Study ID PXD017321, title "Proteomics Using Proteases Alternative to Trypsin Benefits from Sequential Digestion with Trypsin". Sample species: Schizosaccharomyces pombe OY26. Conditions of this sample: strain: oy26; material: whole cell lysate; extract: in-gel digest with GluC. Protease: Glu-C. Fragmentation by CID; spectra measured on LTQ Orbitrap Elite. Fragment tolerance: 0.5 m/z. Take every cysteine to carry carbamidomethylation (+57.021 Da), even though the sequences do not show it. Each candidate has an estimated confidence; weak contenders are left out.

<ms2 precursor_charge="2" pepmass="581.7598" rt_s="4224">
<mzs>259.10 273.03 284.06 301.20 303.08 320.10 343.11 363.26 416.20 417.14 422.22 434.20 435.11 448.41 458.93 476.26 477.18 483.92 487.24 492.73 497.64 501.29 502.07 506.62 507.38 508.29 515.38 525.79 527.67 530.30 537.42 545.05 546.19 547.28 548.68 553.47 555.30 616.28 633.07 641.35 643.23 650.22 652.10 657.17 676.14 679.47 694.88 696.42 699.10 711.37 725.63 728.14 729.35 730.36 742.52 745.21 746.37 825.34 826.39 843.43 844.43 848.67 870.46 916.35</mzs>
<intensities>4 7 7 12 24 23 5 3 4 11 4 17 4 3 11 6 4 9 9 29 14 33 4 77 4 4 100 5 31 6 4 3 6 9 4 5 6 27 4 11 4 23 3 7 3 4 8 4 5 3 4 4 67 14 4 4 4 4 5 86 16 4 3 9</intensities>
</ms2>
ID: DARGSEINWD (99%)
PTMs: none; Formula: C48H71N15O19; Calculated monoisotopic mass: 1161.5051 Da; Explained intensity: 51%; Bond coverage: 5 of 9; From protein: Probable UTP--glucose-1-phosphate uridylyltransferase (fyu1, P78811); Residues: 71-80; Protein's organism: Schizosaccharomyces pombe; Neutral mass: 1161.505 Da; Order taken from the database: D1-R3, G4-S5, W9-D10
Assigned peaks:
303.08 y2-17
320.10 y2
343.11 b3
416.20 y3-18
417.14 y3-17
434.20 y3
435.11 y3+i
487.24 b5
515.38 b9^2 or y9-18^2
530.30 y4-17
547.28 y4
616.28 b6
711.37 b7-18
729.35 b7
730.36 b7+i
825.34 b8-18
826.39 b8-17
843.43 b8
844.43 b8+i